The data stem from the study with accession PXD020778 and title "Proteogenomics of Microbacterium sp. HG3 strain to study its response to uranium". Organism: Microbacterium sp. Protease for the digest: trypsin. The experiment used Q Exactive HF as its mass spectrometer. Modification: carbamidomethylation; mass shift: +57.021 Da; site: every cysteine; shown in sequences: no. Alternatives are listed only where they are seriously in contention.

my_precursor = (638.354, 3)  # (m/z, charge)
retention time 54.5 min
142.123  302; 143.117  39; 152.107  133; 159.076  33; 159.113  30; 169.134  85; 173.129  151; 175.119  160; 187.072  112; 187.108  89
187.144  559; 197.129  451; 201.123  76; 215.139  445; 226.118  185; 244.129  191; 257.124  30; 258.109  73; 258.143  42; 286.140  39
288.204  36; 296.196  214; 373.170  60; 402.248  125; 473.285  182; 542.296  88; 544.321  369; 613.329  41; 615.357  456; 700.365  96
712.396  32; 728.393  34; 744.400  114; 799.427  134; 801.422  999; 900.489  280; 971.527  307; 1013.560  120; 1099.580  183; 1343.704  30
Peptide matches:
* LTVSGIDKQAVGEAAANIR (almost certain)
Elemental formula: C81H141N25O28
Explained intensity: 84%
Observed mass: 1912.040 Da
Order not shown by the fragments: L1-T2, V3-G5, I6-K8
Peak labels:
* 801.42 = y8
* 187.14 = a2
* 615.36 = y6
* 197.13 = b2-H2O
* 215.14 = b2
* 544.32 = y5
* 971.53 = y10
* 900.49 = y9
* 296.20 = b3-H2O
* 244.13 = internal DK
* 1099.58 = y11
* 473.29 = y4
* 175.12 = y1
* 173.13 = internal TV-CO
* 402.25 = y3
* 1013.56 = b10
* 744.40 = y7
* 187.07 = internal GE
* 187.11 = internal VS
* 201.12 = internal TV
* 258.11 = internal GEA
* 373.17 = internal SGID
* 258.14 = internal SGI
* 286.14 = internal GID
* 288.20 = y2
* 728.39 = y14++
* 159.08 = internal GE-CO
* 257.12 = internal AAN
* 159.11 = internal VS-CO